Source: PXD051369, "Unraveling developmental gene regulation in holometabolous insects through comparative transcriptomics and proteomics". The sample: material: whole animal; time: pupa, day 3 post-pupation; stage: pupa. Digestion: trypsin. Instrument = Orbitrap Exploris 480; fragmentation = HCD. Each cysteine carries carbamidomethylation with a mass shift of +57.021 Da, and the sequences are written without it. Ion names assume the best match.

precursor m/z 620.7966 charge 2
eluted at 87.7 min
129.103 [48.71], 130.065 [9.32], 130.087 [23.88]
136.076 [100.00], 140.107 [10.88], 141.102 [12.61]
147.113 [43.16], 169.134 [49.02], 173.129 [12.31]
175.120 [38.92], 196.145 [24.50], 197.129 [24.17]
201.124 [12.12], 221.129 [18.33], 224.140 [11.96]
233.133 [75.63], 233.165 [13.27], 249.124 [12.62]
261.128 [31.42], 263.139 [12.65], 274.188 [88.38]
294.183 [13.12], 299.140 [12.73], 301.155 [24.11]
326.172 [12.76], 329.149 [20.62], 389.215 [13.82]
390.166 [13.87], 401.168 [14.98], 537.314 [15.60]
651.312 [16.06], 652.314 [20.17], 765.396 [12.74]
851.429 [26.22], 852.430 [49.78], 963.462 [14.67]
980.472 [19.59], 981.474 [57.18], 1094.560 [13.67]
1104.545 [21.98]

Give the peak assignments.
175.120 y1 | 197.129 b2-CH4SO | 233.133 a2 | 261.128 b2 | 274.188 y2 | 326.172 b3-CH4SO | 389.215 y3 | 390.166 b3 | 651.312 y5 | 851.429 y7 | 980.472 y8

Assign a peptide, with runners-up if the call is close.
M[Oxidation]LESLFDDVR
Assignment confidence: secure, 99%

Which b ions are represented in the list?
b2 and b3.

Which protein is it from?
Signal peptidase complex catalytic subunit SEC11 (692977, Q2F5L1), residues 1 to 10.

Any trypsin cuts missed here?
No missed sites.

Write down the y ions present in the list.
y1, y2, y3, y5, y7 and y8.